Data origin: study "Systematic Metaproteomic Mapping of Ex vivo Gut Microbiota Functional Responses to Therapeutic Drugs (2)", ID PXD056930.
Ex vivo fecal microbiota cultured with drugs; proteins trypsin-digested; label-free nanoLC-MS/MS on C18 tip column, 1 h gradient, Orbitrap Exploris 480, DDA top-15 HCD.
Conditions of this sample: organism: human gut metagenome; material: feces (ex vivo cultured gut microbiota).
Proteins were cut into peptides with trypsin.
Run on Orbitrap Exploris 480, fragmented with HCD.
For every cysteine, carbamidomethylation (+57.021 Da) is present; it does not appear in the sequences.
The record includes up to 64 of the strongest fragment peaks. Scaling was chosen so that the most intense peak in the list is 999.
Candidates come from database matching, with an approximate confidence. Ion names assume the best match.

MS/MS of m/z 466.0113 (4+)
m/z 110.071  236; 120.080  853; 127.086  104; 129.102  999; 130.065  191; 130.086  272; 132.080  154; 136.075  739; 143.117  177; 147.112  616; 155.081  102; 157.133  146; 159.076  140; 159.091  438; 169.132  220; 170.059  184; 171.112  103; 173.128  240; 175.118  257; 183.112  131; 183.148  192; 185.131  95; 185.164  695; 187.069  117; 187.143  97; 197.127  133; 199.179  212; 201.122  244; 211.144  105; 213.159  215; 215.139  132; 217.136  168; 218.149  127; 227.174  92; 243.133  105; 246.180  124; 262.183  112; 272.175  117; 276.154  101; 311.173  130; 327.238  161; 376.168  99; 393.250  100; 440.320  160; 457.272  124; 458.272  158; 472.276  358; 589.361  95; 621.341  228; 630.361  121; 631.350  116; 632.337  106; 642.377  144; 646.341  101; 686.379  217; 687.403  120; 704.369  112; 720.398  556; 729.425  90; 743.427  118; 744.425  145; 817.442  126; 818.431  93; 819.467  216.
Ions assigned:
147.11,y1+
246.18,y2+
393.25,y3+
197.13,y3++
621.34,y5+
311.17,y5++
327.24,b3+
440.32,b4+
129.10,y1-H2O+
130.09,y1-NH3+
704.37,y6-H2O+
211.14,b2-NH3+
262.18,b5-H2O++
376.17,internal-PMF
120.08,immonium F
First choice: KVVLTGPSKDNTPMFVK (confidence 90%)
Calculated monoisotopic mass: 1860.0179 Da
Mass error: -1.0 ppm
Cleavages seen: 6 of 16
Precursor neutral mass: 1860.016 Da